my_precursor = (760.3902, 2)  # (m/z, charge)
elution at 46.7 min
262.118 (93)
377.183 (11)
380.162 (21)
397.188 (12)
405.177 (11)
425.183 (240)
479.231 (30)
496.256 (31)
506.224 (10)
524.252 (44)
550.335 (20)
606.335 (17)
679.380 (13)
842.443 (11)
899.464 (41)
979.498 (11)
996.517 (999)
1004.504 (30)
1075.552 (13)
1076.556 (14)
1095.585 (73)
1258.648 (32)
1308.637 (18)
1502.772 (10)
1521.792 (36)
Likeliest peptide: FNYVPGYEYVLR
Chance of being right: 99%
Calculated monoisotopic mass: 1518.7507 Da | Error: +10.0 ppm | Intensity explained: 89% | Bonds covered: 7 of 11 | Neutral mass: 1518.766 Da
Annotation: 550.335 (y4); 679.380 (y5); 842.443 (y6); 899.464 (y7); 996.517 (y8); 1095.585 (y9); 1258.648 (y10); 262.118 (b2); 425.183 (b3); 524.252 (b4); 979.498 (y8-NH3); 397.188 (a3); 496.256 (a4); 377.183 (int NYV)

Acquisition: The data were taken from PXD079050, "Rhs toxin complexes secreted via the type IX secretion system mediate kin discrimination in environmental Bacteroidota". Sample organism: Chryseobacterium nematophagum. Sample conditions: material: culture supernatant (secreted proteins); genotype: wild type; time: overnight culture; extract: TCA precipitation. Proteolysis: trypsin. Acquisition was done on timsTOF HT.